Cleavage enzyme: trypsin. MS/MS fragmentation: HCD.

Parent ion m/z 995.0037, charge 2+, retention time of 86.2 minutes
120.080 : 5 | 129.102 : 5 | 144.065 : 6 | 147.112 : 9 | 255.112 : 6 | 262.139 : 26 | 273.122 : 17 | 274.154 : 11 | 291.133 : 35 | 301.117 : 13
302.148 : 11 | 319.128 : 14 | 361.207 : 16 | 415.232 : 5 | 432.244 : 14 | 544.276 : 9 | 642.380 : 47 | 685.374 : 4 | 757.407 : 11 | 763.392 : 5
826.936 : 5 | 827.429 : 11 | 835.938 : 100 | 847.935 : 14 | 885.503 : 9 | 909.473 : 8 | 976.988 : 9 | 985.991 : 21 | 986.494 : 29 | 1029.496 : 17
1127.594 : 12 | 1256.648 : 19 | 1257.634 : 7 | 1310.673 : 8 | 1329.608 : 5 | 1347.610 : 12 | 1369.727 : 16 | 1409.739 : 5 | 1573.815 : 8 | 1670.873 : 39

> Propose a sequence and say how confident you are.
[Acetyl]-EFPGFLENQKDPLAVDK
How sure: almost certain, 99%

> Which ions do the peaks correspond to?
F immonium 120.080, y1-H2O+ 129.102, a1+ 144.065, y1+ 147.112, y2+ 262.139, a2+ 291.133, b2-H2O+ 301.117, FPG internal 302.148, b2+ 319.128, y3+ 361.207, PGFL internal 415.232, y4+ 432.244, PGFLE internal 544.276, y6+ 642.380, y12++ 685.374, y7+ 757.407, y15-H2O++ 826.936, y15-NH3++ 827.429, y15++ 835.938, y8+ 885.503, y16++ 909.473, precursor-H2O++ 985.991, precursor-NH3++ 986.494, y10+ 1127.594, y11+ 1256.648, b11-H2O+ 1329.608, b11+ 1347.610, y12+ 1369.727, y14+ 1573.815, y15+ 1670.873

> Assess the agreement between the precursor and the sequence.
The deviation from the calculated m/z of 995.0018 is +1.9 ppm.

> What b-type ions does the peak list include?
b2 and b11.